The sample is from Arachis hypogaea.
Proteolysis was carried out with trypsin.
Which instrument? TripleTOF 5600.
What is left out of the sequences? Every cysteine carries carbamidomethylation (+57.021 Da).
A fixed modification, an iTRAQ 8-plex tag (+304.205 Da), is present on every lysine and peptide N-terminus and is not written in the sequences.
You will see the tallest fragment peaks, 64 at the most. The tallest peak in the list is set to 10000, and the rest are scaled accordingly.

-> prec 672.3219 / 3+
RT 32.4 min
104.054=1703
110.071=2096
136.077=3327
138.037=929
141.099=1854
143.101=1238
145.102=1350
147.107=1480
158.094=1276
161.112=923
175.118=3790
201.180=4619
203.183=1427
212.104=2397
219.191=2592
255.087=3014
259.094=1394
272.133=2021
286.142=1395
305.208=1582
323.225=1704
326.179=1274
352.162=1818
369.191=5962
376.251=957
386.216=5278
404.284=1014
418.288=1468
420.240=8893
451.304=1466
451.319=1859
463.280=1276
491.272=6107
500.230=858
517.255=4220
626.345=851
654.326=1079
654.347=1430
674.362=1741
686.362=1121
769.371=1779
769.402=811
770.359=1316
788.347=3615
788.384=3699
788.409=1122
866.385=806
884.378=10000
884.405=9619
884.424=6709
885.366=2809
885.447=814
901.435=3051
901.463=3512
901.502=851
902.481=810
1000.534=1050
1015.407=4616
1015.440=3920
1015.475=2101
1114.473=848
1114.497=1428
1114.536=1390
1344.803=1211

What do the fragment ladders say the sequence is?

The uncharged mass of the precursor at m/z 672.3219 (3+) is 2013.944 Da.

y ions, from the C-terminus, starting at water plus a proton (19.018):
y1 175.118: +156.100 = R
y3 386.216: +211.098 = a gap consistent with N + P
y4 517.255: +131.039 = M
y(n) 788.384: +271.129 = a gap consistent with D + R
y(n) 901.463: +113.079 = L/I
y(n) 1000.534: +99.071 = V
Remaining mass between the last y ion and MH+: 1014.42 = a gap, not read here

b fragments, read from the N-terminus, starting with one proton (1.007):
b1 420.240: +419.233 = D with the terminal +304.21
b2 491.272: +71.032 = A
b3 654.347: +163.075 = Y
b4 769.371: +115.024 = D
b5 884.405: +115.034 = D
b6 1015.440: +131.035 = M
b7 1114.497: +99.057 = V

Reading, N- to C-terminus: DAYDDMVL(271.129 Da)M(211.098 Da)R (unresolved stretches are given as masses). L = Leu or Ile.

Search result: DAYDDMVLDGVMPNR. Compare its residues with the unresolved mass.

Gap 271.129 -> DGV (271.117)
Gap 211.098 -> PN (211.096)
Total: 2013.944 Da calculated, 2013.944 Da from the precursor.

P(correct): 99%
Annotated peaks:
104.05: imm(M)
136.08: imm(Y)
158.09: y1-NH3
175.12: y1
212.10: int. PN
272.13: y2-NH3
286.14: int. LDG
369.19: y3-NH3
386.22: y3
420.24: b1
463.28: a2
491.27: b2
500.23: y4-NH3
517.26: y4
626.35: a3
654.35: b3
769.37: b4
770.36: y7-H2O
788.38: y7
866.39: b5-H2O
884.41: b5
884.42: y8-NH3
901.46: y8
1000.53: y9
1015.44: b6
1114.50: b7
1114.54: y10-NH3